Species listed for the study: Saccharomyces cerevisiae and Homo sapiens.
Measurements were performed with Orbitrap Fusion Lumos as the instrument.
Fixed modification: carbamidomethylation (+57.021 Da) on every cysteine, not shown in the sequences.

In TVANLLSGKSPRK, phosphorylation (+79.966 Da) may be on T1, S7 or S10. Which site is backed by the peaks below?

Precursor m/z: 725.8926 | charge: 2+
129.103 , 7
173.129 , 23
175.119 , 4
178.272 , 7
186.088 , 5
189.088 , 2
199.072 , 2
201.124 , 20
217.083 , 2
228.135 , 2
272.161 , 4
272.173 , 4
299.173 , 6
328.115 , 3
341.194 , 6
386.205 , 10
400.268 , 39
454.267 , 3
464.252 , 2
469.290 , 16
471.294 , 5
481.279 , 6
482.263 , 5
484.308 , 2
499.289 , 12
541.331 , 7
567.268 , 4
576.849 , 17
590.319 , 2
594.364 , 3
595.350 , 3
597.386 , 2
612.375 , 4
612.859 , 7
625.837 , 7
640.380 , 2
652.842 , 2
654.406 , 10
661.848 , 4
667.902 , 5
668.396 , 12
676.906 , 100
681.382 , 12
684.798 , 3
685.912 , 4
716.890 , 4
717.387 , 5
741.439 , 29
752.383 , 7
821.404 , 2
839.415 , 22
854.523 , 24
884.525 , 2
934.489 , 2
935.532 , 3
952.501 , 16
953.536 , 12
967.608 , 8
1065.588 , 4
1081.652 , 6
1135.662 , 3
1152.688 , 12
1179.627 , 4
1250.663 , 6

Checked against y4+ at 567.268, y6+ at 752.383 and b9+ at 884.525: S10 fits, no fit for S7. The ion evidence from b2+ at 201.124, y7+ at 839.415 and y8+ at 952.501 matches a modified S10 and not a modification on T1. Site = S10; peptide = TVANLLSGKS[+79.9663]PRK.

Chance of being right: 0.99
Peak annotations:
- y3+, 400.268
- y4+, 567.268
- y6+, 752.383
- y7+, 839.415
- y8+, 952.501
- y9+, 1065.588
- y10+, 1179.627
- y10++, 590.319
- y11+, 1250.663
- y11++, 625.837
- b2+, 201.124
- b3+, 272.161
- b4+, 386.205
- b5+, 499.289
- b6+, 612.375
- b9+, 884.525
- b12++, 652.842
- y1-H2O+, 129.103
- y4-H3PO4+, 469.290
- y5-H3PO4+, 597.386
- y6-H3PO4+, 654.406
- y7-H3PO4+, 741.439
- y7-H2O+, 821.404
- y8-H3PO4+, 854.523
- y8-H2O+, 934.489
- y9-H3PO4+, 967.608
- y9-H3PO4++, 484.308
- y10-H3PO4+, 1081.652
- y10-H3PO4++, 541.331
- y11-H3PO4+, 1152.688
- y11-H3PO4++, 576.849
- b5-H2O+, 481.279
- b5-NH3+, 482.263
- b6-H2O+, 594.364
- b6-NH3+, 595.350
- a2+, 173.129
- a5+, 471.294
- precursor-H3PO4++, 676.906
- precursor-H2O++, 716.890
- precursor-NH3++, 717.387
- AN internal, 186.088
- NL internal, 228.135
- ANL internal, 299.173